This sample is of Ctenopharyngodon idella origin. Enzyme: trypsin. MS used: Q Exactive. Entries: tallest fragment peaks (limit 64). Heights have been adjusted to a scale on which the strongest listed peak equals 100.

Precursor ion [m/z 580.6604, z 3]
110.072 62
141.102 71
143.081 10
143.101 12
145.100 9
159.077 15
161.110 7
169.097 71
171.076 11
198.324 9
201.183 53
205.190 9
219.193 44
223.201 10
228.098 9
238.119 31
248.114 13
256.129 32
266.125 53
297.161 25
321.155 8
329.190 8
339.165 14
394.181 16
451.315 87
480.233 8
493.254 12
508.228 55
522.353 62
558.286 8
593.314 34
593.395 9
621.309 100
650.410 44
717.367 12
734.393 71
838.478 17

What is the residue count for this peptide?
15 residues.

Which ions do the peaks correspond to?
y1 +K[iTRAQ8plex]	451.32
y2 +A	522.35
y3 +A	593.40
y4 +G	650.41
y6 +ST	838.48
b3 +GAH	266.13
b4 +Q	394.18
b5 +N	508.23
b6 +I	621.31
b7 +I	734.39
b3-H2O	248.11
b7-NH3	717.37
a5	480.23
a6	593.31
PA-CO internal	141.10
AA internal	143.08
AS internal	159.08
PA internal	169.10
PAS-H2O internal	238.12
PAS internal	256.13
HQNI internal	493.25
immonium H	110.07

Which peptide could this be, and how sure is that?
#1 GAHQNIIPASTGAAK[iTRAQ8plex] - 99%

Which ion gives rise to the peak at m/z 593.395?
It is y3 at m/z 593.395: the last 3 residues (AAK), charge 1+.

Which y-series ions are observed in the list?
y1, y2, y3, y4 and y6.

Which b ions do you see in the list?
b3, b4, b5, b6 and b7.